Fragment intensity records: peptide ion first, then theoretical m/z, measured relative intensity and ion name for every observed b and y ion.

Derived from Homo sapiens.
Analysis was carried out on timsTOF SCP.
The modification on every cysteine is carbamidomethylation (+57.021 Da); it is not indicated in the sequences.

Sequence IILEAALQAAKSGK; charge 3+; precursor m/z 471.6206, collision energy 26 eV
204.1343  54.7 (y2)
227.1754  37.0 (b2)
340.2595  48.4 (b3)
345.2007  29.5 (y7²⁺)
537.3011  56.3 (y11²⁺)
593.8431  100.0 (y12²⁺)
650.3852  78.4 (y13²⁺)
1073.5950  10.2 (y11)

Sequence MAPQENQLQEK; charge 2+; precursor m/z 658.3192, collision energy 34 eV
404.2140  31.0 (y3)
428.1962  48.9 (b4)
517.2980  50.5 (y4)
645.3566  27.2 (y5)
759.3995  12.0 (y6)
799.3403  26.1 (b7)
888.4421  100.0 (y7)
1016.5007  35.9 (y8)
1040.4829  39.1 (b9)
1113.5535  52.2 (y9)
1169.5255  13.0 (b10)

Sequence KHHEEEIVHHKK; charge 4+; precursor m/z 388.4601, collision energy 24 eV
266.1612  59.4 (b2)
331.1562  55.5 (b5²⁺)
395.6776  100.0 (b6²⁺)
412.2667  63.9 (y3)
445.7640  45.8 (y7²⁺)
532.2626  55.5 (b4)
549.3256  66.5 (y4)
574.8066  55.5 (y9²⁺)
643.3360  31.0 (y10²⁺)
648.3940  24.5 (y5)
790.3478  25.2 (b6)
903.4319  33.5 (b7)

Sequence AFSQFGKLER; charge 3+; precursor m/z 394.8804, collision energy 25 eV
301.6847  58.2 (y5²⁺)
304.1616  44.1 (y2)
375.2189  46.7 (y6²⁺)
417.2456  53.7 (y3)
439.2481  23.7 (y7²⁺)
482.7642  33.0 (y8²⁺)
545.3406  28.1 (y4)
556.2984  43.3 (y9²⁺)
602.3621  94.4 (y5)
749.4304  100.0 (y6)
877.4890  42.2 (y7)
879.4723  42.6 (b8)
964.5211  34.8 (y8)

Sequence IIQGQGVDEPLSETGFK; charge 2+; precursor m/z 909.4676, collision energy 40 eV
351.2027  67.8 (y3)
355.2340  100.0 (b3)
412.2554  58.5 (b4)
452.2504  46.7 (y4)
540.3140  62.5 (b5)
581.2930  75.6 (y5)
597.3355  38.8 (b6)
668.3250  98.7 (y6)
696.4039  56.6 (b7)
811.4308  40.1 (b8)
878.4618  73.0 (y8)
940.4734  79.6 (b9)
1007.5044  31.6 (y9)
1122.5314  48.7 (y10)
1150.6102  36.8 (b11)
1237.6423  34.9 (b12)
1278.6212  14.5 (y12)
1463.7013  36.2 (y14)
1467.7325  27.6 (b14)

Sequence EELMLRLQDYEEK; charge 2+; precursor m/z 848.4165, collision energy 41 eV
259.0925  58.9 (b2)
276.1554  84.8 (y2)
372.1765  70.6 (b3)
405.1980  100.0 (y3)
503.2170  52.7 (b4)
568.2613  83.1 (y4)
683.2883  82.1 (y5)
772.4022  41.1 (b6)
885.4863  21.4 (b7)
924.4309  9.8 (y7)
1013.5448  33.9 (b8)
1128.5718  50.9 (b9)
1291.6351  32.2 (b10)
1420.6777  22.3 (b11)

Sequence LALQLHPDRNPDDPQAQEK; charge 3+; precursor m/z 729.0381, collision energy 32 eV
298.2125  9.5 (b3)
404.2140  36.0 (y3)
426.2711  58.1 (b4)
475.2511  66.7 (y4)
514.2382  82.0 (y9²⁺)
522.8011  41.0 (b9²⁺)
539.3552  68.9 (b5)
579.8226  68.0 (b10²⁺)
603.3097  34.7 (y5)
649.3102  44.1 (y11²⁺)
676.4141  32.0 (b6)
685.8624  32.0 (b12²⁺)
700.3624  79.3 (y6)
706.8237  64.4 (y12²⁺)
743.3759  95.9 (b13²⁺)
755.3500  82.9 (y13²⁺)
773.4669  24.8 (b7)
823.8795  56.7 (y14²⁺)
855.9315  59.0 (b15²⁺)
880.4216  49.1 (y15²⁺)
891.4501  38.7 (b16²⁺)
944.4508  29.3 (y16²⁺)
955.4794  100.0 (b17²⁺)
1000.9929  40.1 (y17²⁺)
1020.0007  55.4 (b18²⁺)
1370.7175  18.0 (b12)

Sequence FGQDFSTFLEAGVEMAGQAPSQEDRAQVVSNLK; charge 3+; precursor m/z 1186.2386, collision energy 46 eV
333.1557  44.5 (b3)
448.1827  16.8 (b4)
461.2718  73.1 (y4)
560.3402  37.8 (y5)
595.2511  74.8 (b5)
682.2831  70.6 (b6)
737.3864  29.4 (y13²⁺)
783.3308  16.8 (b7)
785.9128  78.2 (y14²⁺)
821.4314  54.6 (y15²⁺)
930.3992  47.1 (b8)
1043.4833  44.5 (b9)
1129.0657  70.6 (y21²⁺)
1157.5764  37.0 (y22²⁺)
1193.0950  100.0 (y23²⁺)
1438.2163  80.7 (y27²⁺)

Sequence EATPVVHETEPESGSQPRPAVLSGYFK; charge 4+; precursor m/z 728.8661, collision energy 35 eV
294.1812  72.4 (y2)
302.1347  30.5 (b3)
399.1874  32.8 (b4)
457.2445  66.1 (y3)
498.2558  39.6 (b5)
514.2660  33.9 (y4)
601.2980  60.4 (y5)
617.8508  68.4 (y11²⁺)
703.8253  16.7 (b13²⁺)
725.3961  68.9 (y13²⁺)
753.9068  100.0 (y14²⁺)
797.4229  65.5 (y15²⁺)
861.9441  52.9 (y16²⁺)
910.4705  79.3 (y17²⁺)
974.9918  56.3 (y18²⁺)
981.5404  5.7 (y9)
1025.5156  91.4 (y19²⁺)
1093.5160  24.7 (b10)
1158.5664  78.2 (y21²⁺)
1449.7849  5.2 (y13)

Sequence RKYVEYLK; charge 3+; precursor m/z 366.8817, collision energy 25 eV
260.1969  4.5 (y2)
285.2033  48.8 (b2)
423.2602  35.8 (y3)
448.2667  45.8 (b3)
547.3351  49.2 (b4)
552.3028  100.0 (y4)
676.3777  39.3 (b5)

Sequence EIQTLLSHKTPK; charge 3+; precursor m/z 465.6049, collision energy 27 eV
244.1656  65.0 (y2)
345.2133  41.3 (y3)
349.2032  43.8 (y6²⁺)
371.1925  61.2 (b3)
405.7452  45.0 (y7²⁺)
462.2873  57.5 (y8²⁺)
473.3082  29.4 (y4)
512.8111  100.0 (y9²⁺)
576.8404  64.4 (y10²⁺)
610.3671  61.9 (y5)
633.3824  46.2 (y11²⁺)
697.3992  65.6 (y6)
698.4083  60.6 (b6)
810.4832  30.0 (y7)
923.5673  21.3 (y8)
1024.6150  70.0 (y9)

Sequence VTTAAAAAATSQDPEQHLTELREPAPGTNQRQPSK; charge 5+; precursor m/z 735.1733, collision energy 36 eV
302.1711  66.2 (b3)
373.2082  49.3 (b4)
444.2453  54.1 (b5)
515.2824  60.2 (b6)
556.7940  57.4 (y10²⁺)
586.3195  50.0 (b7)
615.3573  41.9 (y5)
640.8389  72.9 (y12²⁺)
705.3602  100.0 (y13²⁺)
743.4159  60.8 (y6)
783.4108  43.9 (y14²⁺)
839.9528  64.2 (y15²⁺)
1011.5400  65.5 (y18²⁺)
1314.6599  61.5 (y23²⁺)

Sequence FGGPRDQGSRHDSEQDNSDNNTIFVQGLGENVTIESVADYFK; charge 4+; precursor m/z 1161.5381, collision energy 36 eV
572.2715  90.6 (y4)
630.2994  55.2 (b6)
643.3086  63.5 (y5)
742.3770  95.8 (y6)
786.3831  92.7 (y14²⁺)
829.4091  51.0 (y7)
958.4517  100.0 (y8)
984.9993  42.7 (y18²⁺)
1071.5356  83.3 (y9)
1165.5994  9.4 (y21²⁺)
1172.5834  61.5 (y10)
1571.7588  41.7 (y14)